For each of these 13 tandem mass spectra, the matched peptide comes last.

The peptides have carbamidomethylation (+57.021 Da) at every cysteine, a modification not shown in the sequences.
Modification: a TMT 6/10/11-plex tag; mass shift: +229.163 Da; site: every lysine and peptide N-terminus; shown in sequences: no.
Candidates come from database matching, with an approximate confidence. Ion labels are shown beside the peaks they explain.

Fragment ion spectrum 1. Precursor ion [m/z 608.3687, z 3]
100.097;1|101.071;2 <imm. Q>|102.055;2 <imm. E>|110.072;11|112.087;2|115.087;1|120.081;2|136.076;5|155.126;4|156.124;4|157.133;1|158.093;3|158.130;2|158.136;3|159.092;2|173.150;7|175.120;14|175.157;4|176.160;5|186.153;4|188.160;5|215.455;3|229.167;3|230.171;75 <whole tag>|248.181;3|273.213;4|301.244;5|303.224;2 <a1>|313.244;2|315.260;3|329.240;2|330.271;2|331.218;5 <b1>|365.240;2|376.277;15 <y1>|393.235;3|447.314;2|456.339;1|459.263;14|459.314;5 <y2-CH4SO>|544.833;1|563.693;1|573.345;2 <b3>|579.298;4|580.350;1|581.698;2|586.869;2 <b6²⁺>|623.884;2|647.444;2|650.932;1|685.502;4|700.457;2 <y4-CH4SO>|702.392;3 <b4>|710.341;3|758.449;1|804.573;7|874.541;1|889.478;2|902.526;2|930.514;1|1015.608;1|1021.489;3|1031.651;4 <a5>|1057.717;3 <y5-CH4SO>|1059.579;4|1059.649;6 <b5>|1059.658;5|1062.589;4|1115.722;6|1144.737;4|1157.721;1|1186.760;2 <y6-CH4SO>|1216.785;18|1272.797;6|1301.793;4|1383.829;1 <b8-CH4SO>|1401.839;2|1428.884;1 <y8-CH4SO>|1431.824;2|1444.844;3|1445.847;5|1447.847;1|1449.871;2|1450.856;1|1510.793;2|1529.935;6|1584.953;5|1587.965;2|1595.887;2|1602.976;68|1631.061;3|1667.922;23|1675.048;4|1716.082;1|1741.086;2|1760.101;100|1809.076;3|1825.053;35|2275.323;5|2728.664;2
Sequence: TEIEKLQM(+15.99)K
Confidence in the match: 0.90
Calculated monoisotopic mass: 1822.0843 Da | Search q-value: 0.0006 | From protein: Proteasome subunit alpha type-3 (PSMA3, P25788) | Position in protein: 175-183

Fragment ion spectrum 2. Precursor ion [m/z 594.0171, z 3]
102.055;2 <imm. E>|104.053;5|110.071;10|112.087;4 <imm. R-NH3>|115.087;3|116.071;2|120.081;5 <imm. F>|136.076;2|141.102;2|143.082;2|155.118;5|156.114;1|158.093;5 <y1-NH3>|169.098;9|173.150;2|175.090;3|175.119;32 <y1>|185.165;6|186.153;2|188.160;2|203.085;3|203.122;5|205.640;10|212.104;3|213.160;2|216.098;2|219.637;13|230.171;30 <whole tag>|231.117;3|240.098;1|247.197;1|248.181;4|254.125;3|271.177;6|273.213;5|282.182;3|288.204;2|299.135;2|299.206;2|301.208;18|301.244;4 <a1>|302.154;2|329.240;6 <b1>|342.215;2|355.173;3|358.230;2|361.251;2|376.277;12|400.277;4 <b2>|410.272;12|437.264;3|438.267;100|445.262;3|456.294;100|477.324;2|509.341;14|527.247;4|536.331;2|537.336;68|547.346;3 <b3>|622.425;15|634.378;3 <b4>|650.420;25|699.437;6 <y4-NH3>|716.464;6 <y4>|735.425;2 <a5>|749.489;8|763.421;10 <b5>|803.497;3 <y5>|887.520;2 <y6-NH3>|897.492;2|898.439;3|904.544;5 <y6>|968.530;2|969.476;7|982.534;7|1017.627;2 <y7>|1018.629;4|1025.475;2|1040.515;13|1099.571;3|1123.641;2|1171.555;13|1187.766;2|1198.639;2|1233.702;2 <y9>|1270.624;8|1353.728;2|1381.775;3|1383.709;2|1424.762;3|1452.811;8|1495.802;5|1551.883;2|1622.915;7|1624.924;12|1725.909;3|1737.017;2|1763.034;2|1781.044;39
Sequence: VAFSEITSPSKR
Confidence in the match: 0.90
Calculated monoisotopic mass: 1779.0296 Da | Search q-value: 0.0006 | From protein: Origin recognition complex subunit 1 (ORC1, Q13415) | Position in protein: 266-277

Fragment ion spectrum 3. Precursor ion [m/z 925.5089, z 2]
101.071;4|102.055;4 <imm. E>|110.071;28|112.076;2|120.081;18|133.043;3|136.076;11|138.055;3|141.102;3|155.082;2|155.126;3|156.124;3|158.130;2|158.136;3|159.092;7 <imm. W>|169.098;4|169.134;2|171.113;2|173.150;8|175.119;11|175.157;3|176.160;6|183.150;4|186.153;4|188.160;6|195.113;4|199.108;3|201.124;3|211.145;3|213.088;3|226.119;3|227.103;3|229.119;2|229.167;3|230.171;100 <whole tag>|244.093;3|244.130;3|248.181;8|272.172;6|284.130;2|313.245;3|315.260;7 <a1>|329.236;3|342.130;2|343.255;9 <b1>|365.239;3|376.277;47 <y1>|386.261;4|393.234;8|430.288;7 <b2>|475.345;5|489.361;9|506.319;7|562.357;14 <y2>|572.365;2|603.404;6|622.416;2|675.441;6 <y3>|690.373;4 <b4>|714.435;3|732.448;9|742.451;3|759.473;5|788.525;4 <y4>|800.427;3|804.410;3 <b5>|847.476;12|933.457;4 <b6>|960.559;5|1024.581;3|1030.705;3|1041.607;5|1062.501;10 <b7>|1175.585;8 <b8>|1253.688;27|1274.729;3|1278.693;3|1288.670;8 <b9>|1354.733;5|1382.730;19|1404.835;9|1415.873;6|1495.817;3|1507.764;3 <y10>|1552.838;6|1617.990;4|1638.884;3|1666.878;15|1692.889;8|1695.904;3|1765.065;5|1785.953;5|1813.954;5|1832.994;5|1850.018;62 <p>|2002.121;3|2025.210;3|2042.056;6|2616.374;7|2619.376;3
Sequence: LSMENEELLWK
Confidence in the match: 0.99
Calculated monoisotopic mass: 1849.0061 Da | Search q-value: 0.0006 | From protein: Microtubule-associated tumor suppressor 1 (MTUS1, Q9ULD2) | Position in protein: 1223-1233

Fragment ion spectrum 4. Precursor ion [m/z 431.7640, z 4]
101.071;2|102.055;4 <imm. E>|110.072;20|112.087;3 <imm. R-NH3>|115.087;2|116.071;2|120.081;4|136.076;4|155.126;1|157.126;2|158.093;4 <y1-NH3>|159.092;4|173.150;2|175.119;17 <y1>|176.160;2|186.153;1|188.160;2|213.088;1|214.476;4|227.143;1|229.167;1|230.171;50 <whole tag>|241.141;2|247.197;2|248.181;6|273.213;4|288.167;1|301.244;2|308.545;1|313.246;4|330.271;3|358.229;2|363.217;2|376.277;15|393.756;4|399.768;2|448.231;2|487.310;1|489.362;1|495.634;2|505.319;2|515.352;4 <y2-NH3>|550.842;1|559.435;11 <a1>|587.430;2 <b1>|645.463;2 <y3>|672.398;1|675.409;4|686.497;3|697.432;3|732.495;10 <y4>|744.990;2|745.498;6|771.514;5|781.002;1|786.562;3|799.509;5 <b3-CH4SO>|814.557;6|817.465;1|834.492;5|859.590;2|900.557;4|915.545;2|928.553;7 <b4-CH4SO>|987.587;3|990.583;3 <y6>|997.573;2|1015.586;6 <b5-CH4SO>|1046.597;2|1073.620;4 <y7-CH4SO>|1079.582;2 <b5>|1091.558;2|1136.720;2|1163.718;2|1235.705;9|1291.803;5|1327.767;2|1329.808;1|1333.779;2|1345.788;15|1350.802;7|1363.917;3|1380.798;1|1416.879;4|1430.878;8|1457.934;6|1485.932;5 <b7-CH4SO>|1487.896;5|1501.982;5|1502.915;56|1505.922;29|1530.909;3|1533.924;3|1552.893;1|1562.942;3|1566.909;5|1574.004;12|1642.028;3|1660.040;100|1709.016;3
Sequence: KM(+15.99)EESLKR
Confidence in the match: 0.90
Calculated monoisotopic mass: 1723.0271 Da | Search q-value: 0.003 | From protein: Conserved oligomeric Golgi complex subunit 2 (COG2, Q14746) | Position in protein: 659-666

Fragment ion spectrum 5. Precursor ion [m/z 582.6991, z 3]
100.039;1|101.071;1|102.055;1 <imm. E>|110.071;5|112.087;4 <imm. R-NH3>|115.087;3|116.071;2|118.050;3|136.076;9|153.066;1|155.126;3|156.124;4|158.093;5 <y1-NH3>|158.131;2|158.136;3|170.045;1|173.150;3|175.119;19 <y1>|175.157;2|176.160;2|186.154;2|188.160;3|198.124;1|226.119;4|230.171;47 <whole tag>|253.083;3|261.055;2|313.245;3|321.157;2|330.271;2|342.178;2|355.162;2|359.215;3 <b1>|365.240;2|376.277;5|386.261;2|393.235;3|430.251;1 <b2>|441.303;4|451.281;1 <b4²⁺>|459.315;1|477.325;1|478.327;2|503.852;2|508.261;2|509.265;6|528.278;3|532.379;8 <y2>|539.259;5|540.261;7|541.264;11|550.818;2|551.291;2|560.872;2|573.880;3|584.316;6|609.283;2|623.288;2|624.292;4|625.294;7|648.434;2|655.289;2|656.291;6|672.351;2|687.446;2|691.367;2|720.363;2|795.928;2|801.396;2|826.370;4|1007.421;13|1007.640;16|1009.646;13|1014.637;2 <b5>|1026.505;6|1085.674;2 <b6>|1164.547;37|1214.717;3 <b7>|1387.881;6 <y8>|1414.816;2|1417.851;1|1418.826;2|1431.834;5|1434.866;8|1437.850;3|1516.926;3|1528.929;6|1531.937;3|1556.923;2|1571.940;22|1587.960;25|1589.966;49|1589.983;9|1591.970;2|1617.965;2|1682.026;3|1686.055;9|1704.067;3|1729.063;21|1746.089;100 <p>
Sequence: EANKLAEKR
Confidence in the match: 0.90
Calculated monoisotopic mass: 1745.0768 Da | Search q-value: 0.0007 | From protein: Pescadillo homolog (PES1, O00541) | Position in protein: 561-569

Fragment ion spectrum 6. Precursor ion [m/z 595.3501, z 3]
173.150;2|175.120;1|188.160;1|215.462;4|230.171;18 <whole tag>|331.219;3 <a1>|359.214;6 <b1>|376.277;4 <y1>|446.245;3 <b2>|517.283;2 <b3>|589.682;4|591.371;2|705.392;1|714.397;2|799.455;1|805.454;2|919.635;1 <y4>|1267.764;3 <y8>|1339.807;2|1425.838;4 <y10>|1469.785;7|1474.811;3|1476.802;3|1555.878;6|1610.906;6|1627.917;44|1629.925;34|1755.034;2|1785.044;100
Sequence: ESASSSSSVKK
Confidence in the match: 0.90
Calculated monoisotopic mass: 1783.0296 Da | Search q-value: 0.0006 | From protein: DNA methyltransferase 1-associated protein 1 (DMAP1, Q9NPF5) | Position in protein: 453-463

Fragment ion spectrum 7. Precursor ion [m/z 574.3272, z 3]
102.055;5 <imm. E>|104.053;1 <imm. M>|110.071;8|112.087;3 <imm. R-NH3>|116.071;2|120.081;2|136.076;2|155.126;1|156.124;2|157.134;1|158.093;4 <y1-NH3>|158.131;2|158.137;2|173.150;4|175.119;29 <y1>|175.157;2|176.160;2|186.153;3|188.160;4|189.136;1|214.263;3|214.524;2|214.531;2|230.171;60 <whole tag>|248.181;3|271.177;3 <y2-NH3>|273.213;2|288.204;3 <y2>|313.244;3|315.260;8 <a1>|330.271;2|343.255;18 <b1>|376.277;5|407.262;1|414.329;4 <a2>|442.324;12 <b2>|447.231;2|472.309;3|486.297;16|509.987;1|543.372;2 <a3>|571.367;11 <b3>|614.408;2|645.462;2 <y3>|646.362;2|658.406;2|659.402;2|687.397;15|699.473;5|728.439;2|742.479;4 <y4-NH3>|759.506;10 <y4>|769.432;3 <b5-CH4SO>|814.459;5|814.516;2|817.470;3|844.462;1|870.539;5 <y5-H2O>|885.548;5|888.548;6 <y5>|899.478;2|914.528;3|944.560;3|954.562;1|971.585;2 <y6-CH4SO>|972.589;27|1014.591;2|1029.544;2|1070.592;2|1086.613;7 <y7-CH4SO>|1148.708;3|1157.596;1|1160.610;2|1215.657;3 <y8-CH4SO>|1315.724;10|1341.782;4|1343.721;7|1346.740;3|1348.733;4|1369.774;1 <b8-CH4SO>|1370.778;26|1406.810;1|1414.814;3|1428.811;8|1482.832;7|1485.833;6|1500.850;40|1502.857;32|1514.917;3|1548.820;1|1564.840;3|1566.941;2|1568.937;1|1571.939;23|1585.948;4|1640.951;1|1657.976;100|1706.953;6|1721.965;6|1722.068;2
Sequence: LVEDM(+15.99)ENKIR
Confidence in the match: 0.99
Calculated monoisotopic mass: 1719.9595 Da | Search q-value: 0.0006 | From protein: F-actin-capping protein subunit beta (CAPZB, P47756) | Position in protein: 216-225

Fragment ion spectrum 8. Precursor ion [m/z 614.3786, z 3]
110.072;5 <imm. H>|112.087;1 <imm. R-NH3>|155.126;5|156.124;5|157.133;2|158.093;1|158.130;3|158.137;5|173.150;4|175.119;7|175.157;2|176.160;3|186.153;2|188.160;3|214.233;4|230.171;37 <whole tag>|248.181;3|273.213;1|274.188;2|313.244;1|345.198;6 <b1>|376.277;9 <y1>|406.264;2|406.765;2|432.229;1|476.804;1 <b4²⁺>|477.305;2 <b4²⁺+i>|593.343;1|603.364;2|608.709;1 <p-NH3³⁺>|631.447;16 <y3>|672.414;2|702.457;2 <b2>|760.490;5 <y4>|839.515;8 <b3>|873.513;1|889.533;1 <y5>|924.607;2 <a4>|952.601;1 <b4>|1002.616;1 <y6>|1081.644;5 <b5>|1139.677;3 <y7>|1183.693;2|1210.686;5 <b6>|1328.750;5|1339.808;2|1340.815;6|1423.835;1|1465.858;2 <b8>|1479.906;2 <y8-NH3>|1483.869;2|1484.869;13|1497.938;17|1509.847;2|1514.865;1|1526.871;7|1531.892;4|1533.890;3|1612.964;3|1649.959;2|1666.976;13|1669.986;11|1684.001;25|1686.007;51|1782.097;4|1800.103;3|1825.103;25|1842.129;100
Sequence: DKHIEEVRK
Confidence in the match: 0.99
Calculated monoisotopic mass: 1840.1139 Da | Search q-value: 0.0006 | From protein: Stathmin (STMN1, P16949) | Position in protein: 127-135

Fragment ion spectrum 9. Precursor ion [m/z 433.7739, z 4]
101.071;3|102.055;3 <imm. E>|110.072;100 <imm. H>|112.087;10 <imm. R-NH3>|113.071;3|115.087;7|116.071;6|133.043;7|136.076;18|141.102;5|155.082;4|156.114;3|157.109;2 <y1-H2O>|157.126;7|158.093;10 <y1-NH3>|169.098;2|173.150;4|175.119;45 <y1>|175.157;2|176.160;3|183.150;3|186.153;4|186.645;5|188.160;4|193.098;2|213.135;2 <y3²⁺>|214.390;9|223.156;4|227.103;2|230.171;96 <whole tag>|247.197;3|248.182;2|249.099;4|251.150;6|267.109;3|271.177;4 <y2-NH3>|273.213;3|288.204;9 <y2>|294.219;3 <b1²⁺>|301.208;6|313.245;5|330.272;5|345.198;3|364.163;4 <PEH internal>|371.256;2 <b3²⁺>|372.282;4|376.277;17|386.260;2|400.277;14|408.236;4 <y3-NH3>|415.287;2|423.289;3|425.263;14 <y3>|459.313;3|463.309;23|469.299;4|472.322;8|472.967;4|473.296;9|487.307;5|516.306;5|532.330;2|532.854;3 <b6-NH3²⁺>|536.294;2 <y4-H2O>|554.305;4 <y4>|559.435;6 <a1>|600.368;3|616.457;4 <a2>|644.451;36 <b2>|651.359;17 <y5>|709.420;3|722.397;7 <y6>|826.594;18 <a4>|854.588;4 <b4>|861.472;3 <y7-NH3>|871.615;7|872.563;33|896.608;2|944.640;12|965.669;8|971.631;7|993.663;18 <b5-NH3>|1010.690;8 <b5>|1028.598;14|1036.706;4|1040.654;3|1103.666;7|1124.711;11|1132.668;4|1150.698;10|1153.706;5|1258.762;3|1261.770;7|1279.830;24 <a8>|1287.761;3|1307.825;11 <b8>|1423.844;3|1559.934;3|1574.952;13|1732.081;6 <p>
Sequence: KGPIRAPEHLR
Confidence in the match: 0.99
Calculated monoisotopic mass: 1731.0674 Da | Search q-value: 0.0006 | From protein: E3 ubiquitin-protein ligase RNF113A (RNF113A, O15541) | Position in protein: 180-190

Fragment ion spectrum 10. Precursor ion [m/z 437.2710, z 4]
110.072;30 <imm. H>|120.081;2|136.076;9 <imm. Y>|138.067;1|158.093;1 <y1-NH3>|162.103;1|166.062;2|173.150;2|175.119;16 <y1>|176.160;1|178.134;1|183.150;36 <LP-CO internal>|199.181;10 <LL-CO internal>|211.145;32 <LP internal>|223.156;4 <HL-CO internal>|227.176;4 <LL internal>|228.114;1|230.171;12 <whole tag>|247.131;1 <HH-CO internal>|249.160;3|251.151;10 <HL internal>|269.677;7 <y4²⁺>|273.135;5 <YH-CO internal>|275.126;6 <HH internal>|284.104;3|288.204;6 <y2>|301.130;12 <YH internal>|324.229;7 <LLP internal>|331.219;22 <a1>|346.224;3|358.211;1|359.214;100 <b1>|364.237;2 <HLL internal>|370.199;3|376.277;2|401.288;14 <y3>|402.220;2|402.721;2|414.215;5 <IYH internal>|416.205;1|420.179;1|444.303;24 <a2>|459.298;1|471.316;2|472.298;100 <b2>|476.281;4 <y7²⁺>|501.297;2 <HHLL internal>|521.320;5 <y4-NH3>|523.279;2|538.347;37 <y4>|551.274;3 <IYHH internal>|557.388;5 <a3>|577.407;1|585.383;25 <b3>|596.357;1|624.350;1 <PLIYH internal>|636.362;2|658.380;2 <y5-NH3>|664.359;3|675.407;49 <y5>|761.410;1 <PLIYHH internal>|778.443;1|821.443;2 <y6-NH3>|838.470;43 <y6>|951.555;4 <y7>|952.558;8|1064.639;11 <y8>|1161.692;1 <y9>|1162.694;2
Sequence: ELLPLIYHHLLR
Confidence in the match: 0.99
Calculated monoisotopic mass: 1745.0555 Da | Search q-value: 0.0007 | From protein: Treacle protein (TCOF1, Q13428) | Position in protein: 9-20

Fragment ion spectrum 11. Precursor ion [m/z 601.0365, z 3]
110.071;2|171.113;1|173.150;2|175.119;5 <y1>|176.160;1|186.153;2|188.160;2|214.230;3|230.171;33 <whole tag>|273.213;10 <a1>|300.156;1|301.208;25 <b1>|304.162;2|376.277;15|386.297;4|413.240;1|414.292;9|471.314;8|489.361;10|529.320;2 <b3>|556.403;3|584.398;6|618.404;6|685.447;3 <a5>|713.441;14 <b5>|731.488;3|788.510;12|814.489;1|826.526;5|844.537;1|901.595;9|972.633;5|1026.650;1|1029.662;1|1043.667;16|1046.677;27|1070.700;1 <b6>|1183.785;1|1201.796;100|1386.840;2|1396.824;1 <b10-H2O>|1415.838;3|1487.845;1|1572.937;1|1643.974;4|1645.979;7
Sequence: AVEALKEAGSIVR
Confidence in the match: 0.90
Calculated monoisotopic mass: 1800.0875 Da | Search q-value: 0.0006

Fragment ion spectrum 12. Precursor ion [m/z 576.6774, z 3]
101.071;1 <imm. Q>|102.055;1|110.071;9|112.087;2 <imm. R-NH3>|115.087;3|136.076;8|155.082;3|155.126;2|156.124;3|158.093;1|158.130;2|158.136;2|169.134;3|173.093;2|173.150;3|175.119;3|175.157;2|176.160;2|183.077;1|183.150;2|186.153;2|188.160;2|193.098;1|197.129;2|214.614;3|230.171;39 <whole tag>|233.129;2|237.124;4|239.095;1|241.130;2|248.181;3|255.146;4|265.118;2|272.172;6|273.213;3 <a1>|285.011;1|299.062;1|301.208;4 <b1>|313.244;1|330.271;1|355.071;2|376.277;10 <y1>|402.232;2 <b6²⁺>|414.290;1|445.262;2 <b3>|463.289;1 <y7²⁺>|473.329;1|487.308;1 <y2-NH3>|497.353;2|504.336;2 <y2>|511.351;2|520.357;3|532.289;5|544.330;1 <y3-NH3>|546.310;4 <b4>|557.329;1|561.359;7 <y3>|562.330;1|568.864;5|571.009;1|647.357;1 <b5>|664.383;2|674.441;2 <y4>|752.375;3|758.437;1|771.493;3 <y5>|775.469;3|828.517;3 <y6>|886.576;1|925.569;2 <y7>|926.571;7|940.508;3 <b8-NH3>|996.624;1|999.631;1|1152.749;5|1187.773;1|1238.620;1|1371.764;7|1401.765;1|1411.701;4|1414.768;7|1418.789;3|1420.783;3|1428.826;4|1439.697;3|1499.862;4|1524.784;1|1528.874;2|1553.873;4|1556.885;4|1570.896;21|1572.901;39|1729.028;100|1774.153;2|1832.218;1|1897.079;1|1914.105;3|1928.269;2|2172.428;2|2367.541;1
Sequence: ASGTTRPGPLGQK
Confidence in the match: 0.90
Calculated monoisotopic mass: 1727.0096 Da | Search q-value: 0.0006 | From protein: Proline-rich protein 36 (PRR36, Q9H6K5) | Position in protein: 120-132

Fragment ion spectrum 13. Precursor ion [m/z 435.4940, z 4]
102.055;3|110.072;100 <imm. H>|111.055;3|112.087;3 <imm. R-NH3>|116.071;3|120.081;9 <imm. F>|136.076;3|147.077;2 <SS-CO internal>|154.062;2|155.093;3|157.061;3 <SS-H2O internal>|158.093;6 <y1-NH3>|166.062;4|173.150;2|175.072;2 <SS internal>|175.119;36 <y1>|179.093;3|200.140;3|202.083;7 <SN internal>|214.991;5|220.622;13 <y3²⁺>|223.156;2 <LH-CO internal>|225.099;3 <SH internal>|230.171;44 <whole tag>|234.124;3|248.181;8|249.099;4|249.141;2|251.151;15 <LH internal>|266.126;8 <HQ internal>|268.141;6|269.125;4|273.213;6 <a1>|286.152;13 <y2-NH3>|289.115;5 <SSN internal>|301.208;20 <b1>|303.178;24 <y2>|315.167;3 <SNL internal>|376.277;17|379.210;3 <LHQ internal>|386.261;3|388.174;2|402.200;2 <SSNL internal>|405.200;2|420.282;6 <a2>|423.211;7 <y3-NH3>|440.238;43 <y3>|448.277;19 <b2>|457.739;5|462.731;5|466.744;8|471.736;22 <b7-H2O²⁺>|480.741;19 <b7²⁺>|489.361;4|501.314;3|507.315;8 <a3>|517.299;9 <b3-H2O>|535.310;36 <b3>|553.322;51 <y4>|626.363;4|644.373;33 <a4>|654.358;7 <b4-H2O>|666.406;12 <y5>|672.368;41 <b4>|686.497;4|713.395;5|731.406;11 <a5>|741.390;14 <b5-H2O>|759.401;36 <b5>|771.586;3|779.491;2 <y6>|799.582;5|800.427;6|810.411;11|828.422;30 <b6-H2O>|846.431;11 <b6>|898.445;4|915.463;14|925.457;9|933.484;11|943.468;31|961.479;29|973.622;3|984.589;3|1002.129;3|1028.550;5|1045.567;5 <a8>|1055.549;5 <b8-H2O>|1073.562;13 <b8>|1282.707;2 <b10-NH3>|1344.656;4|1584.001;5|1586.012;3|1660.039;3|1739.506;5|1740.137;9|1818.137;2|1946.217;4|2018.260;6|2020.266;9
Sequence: AFSHSSNLILHQR
Confidence in the match: 0.99
Calculated monoisotopic mass: 1737.9477 Da | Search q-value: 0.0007 | From protein: Zinc finger protein with KRAB and SCAN domains 1 (ZKSCAN1, P17029) | Position in protein: 441-453

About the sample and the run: The material is from Homo sapiens. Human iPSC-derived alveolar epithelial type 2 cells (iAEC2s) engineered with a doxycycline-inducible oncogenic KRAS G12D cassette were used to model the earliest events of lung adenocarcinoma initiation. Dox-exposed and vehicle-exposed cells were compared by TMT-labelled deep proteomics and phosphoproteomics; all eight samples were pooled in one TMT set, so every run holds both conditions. Cleavage enzyme: trypsin. Data were collected on Q Exactive HF-X. Processing: isotope clusters collapsed and converted to charge 1; other peaks left as measured.